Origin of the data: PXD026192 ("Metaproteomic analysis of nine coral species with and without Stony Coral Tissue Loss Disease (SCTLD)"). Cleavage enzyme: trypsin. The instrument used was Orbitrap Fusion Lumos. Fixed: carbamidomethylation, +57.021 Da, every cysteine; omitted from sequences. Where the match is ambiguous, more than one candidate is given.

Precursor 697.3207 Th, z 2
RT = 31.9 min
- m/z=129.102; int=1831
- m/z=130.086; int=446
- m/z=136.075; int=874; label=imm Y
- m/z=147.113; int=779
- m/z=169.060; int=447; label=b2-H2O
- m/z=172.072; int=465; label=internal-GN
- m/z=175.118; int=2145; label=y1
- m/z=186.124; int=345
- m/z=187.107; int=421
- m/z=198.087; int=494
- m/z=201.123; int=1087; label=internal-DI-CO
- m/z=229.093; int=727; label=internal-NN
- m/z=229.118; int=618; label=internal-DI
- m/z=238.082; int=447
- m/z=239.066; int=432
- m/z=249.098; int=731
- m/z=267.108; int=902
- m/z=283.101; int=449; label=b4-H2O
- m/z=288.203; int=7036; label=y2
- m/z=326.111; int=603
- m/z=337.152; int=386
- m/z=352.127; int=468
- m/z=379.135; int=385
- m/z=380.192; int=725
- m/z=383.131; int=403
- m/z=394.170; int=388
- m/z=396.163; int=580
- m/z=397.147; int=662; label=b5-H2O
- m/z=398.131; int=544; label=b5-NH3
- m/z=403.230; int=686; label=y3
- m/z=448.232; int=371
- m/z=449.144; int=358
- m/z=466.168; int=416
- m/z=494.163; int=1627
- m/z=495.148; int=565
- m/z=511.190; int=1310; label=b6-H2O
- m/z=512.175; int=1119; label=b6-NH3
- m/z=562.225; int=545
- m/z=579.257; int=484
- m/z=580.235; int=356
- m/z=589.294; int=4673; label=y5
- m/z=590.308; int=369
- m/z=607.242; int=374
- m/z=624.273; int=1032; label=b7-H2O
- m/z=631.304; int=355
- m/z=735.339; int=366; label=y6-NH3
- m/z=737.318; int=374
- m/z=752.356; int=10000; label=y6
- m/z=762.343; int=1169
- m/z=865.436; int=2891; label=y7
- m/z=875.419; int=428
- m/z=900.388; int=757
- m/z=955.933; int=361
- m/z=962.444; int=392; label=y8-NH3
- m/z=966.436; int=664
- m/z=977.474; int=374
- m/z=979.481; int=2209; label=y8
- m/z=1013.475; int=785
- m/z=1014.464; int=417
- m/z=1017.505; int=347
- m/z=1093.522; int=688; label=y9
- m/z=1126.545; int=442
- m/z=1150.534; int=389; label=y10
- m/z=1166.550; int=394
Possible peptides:
#1 EGGGNNIYGEDIR	99%
Chemical formula: C57H88N18O23
Monoisotopic mass: 1392.6270 Da
Error: -0.1 ppm
Share of listed intensity explained: 64%
Bond coverage: 9 of 12
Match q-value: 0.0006
Precursor neutral mass: 1392.627 Da
Residues whose order the peaks leave open: E1-G3, G9-E10